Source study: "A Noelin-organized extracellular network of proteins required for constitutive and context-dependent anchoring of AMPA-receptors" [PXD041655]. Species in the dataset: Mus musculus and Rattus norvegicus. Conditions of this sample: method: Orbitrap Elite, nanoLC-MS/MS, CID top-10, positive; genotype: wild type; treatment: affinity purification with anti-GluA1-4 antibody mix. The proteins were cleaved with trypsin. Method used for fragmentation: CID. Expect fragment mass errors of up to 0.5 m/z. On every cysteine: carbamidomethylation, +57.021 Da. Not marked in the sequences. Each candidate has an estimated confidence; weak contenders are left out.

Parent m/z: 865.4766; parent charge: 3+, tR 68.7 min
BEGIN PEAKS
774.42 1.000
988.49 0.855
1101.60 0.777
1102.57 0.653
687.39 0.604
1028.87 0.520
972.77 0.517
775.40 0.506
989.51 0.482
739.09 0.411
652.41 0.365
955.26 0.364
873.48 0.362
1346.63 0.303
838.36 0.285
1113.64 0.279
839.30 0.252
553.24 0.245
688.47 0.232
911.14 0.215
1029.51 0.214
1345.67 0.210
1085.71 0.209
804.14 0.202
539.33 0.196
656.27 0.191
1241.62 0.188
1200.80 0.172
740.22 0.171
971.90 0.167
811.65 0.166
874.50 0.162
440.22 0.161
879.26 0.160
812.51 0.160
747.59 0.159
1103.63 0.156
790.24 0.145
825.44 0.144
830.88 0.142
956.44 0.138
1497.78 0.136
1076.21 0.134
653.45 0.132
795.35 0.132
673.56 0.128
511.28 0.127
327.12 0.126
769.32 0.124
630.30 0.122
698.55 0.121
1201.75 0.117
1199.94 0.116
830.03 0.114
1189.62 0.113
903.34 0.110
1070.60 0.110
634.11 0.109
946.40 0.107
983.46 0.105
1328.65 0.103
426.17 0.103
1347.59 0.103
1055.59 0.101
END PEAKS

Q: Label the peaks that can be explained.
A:
630.30,y6
687.39,y7
774.42,y8
873.48,y9
988.49,y10
1101.60,y11
1200.80,y12
1328.65,y13
879.26,y17^2+
971.90,y18^2+
1028.87,y19^2+
1199.94,y22^2+
426.17,b4
539.33,b5
652.41,b6
838.36,b7
634.11,b11^2+
747.59,b13^2+
804.14,b14^2+
911.14,b16^2+
983.46,b18^2+
1189.62,b22^2+
511.28,a5
1076.21,b20^2+ or y20-H2O^2+
653.45,b6 13C
688.47,y7 13C
775.40,y8 13C
874.50,y9 13C
989.51,y10 13C
1102.57,y11 13C
1201.75,y12 13C

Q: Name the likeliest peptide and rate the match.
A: VPTQIIWGKQDQVLDVSGADILAK 0.99

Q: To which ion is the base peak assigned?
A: The ion at m/z 774.42 is y8, corresponding to the last 8 residues (SGADILAK), charge 1+.

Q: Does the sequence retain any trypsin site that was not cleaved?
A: 1 altogether: after K9.

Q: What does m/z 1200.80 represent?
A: The peak at m/z 1200.80 is y12: the last 12 residues (VLDVSGADILAK), charge 1+.

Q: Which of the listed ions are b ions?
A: b4, b5, b6, b7, b11, b13, b14, b16, b18 and b22.